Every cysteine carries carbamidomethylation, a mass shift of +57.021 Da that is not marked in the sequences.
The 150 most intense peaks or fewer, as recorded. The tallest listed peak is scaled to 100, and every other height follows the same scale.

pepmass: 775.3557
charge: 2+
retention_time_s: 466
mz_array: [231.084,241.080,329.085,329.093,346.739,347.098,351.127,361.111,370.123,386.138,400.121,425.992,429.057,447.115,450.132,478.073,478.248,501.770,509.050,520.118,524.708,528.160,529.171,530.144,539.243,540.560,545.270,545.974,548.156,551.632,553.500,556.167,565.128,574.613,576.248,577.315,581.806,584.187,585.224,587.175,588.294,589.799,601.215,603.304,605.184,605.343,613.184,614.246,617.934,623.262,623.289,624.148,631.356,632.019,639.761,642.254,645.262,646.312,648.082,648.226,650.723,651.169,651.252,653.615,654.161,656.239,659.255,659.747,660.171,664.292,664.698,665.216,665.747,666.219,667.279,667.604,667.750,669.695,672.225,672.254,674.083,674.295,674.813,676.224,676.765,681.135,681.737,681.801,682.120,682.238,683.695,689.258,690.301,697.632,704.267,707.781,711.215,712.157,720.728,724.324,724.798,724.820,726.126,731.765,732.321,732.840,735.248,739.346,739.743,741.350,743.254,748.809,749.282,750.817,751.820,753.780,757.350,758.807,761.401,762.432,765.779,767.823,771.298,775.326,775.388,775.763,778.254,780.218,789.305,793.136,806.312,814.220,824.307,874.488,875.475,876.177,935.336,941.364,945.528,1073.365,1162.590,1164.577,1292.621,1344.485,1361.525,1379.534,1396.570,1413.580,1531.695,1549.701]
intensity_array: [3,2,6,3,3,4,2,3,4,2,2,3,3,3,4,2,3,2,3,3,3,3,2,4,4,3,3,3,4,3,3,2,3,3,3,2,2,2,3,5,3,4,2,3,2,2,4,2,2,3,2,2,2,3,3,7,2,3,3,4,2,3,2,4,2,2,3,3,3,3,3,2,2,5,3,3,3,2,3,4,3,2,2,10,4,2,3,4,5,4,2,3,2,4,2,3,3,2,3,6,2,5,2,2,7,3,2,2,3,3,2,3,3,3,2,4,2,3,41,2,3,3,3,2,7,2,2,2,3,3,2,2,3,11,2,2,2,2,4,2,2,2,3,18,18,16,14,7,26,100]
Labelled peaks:
| m/z | ion |
|---|---|
| 478.248 | y4 |
| 577.315 | y5 +V |
| 761.401 | y7 +PS |
| 874.488 | y8 +L |
| 945.528 | y9 +A |
| 501.770 | y10^2 +G |
| 1162.590 | y11 +C |
| 646.312 | y12^2 +E |
| 548.156 | b4 |
| 605.184 | b5 +G |
| 676.224 | b6 +A |
| 789.305 | b7 +L |
| 241.080 | b2-18 |
| 370.123 | b3-18 |
| 530.144 | b4-18 |
| 587.175 | b5-18 |
| 771.298 | b7-18 |
| 648.226 | a6 |
| 1549.701 | prec |
Shortlist:
1) EEECGALPSVHHGK 99%
PTMs: only the fixed ones | Calculated monoisotopic mass: 1548.6991 Da | Mass error: -1.4 ppm | Share of listed intensity explained: 31% | Bonds covered: 8 of 13 | Precursor neutral mass: 1548.697 Da

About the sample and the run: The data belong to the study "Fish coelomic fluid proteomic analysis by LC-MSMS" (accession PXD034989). enzyme=trypsin. Acquisition was done on timsTOF Pro.